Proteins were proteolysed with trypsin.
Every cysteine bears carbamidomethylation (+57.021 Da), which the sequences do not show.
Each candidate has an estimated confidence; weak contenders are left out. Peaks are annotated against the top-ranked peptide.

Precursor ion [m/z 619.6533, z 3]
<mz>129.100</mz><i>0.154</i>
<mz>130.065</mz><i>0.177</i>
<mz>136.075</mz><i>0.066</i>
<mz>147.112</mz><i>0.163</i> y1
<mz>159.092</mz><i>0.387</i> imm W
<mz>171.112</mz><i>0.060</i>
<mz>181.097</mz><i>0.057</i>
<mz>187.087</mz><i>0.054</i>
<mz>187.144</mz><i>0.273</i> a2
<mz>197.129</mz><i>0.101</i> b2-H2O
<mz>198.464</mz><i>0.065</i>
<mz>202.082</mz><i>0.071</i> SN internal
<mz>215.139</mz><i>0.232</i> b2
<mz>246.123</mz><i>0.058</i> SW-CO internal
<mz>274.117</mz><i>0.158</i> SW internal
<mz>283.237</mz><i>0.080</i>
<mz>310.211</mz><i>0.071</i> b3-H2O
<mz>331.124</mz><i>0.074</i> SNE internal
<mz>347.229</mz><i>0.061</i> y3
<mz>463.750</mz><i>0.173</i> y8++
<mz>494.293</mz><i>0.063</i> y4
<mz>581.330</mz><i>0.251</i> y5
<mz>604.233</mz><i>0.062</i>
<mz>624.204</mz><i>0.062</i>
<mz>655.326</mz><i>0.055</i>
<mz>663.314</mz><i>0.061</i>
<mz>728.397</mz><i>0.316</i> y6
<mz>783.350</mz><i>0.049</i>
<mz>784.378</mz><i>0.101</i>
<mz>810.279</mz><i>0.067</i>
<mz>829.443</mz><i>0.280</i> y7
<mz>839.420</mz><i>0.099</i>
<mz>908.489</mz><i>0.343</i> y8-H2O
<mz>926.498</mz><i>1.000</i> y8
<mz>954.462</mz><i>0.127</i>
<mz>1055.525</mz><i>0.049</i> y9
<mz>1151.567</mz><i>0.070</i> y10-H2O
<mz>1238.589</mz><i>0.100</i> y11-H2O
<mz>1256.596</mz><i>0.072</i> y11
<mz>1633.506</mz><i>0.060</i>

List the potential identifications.
LTISWSNEPTFSFTVK, probability 0.99